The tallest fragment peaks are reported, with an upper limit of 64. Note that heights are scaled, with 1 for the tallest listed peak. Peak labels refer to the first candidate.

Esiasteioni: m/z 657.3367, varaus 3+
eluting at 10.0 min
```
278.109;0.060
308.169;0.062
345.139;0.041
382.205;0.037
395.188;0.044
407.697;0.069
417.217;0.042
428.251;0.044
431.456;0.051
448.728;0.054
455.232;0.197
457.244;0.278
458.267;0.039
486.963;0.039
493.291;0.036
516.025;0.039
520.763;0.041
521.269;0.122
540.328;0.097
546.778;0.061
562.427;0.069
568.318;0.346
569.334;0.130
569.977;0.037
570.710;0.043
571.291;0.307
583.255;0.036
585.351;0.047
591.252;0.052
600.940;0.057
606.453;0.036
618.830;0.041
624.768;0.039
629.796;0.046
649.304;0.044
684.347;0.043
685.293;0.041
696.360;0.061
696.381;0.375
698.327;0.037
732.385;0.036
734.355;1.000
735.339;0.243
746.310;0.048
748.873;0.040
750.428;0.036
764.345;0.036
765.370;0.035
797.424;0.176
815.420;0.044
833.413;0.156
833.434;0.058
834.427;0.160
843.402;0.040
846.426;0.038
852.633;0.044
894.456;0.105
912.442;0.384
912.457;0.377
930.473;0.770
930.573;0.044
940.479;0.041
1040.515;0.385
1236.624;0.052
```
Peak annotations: y4 at 457.244; y5 at 571.291; y6 at 734.355; y7 at 833.434; y7²⁺ at 417.217; y8 at 930.473; b3 at 308.169; b4 at 455.232; b5 at 568.318; b6 at 696.381; b7 at 797.424; b8 at 912.457; b9 at 1040.515; b9²⁺ at 520.763; b11 at 1236.624; b11²⁺ at 618.830; b15²⁺ at 834.427; y9-NH3²⁺ at 521.269; b8-H2O at 894.456; b13-NH3²⁺ at 748.873; a5 at 540.328; internal QTD at 345.139
Best hit: GHIFLQTDQPVYNPGQR
Posterior probability: 0.99
Modified residues: none
Chemical formula: C88H132N26O26
Precursor mass error: +3.9 ppm
Explained intensity: 66%
Bond coverage: 12 of 16
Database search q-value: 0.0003
Neutral mass: 1968.988 Da

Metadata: Digestion protease: trypsin.